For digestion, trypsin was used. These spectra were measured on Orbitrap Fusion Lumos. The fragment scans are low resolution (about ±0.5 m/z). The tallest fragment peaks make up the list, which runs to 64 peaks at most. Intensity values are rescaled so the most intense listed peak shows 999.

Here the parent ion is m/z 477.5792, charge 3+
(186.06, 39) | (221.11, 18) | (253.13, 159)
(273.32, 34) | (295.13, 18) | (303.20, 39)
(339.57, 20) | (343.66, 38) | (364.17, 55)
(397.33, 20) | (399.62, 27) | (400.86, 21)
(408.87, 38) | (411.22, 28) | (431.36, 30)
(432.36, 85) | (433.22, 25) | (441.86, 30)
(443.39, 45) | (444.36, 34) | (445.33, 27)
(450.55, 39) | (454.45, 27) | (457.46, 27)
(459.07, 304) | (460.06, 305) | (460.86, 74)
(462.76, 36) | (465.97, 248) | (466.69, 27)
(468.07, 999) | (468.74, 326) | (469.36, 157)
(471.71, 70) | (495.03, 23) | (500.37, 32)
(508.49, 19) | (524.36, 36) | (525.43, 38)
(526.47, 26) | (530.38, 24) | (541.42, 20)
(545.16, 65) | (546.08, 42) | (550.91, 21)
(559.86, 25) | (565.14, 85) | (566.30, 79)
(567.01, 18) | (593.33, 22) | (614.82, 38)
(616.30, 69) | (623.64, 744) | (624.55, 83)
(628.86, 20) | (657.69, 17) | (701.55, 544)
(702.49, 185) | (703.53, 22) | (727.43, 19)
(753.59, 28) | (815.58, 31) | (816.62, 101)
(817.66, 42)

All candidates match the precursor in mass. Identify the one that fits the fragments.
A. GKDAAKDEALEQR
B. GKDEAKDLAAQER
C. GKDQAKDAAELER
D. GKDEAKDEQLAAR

Option A. b and y ions matched in the spectrum: 15 for A, 6 for B, 8 for C and 5 for D.

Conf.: 99%
Fragment annotation: b2 = 186.06 | y2 = 303.20 | b7++ = 343.66 | y3 = 432.36 | y3 isotope = 433.22 | y12+++ = 459.07 | b10++ = 500.37 | y9++ = 530.38 | y4 = 545.16 | b11++ = 565.14 | y5 = 616.30 | y11++ = 623.64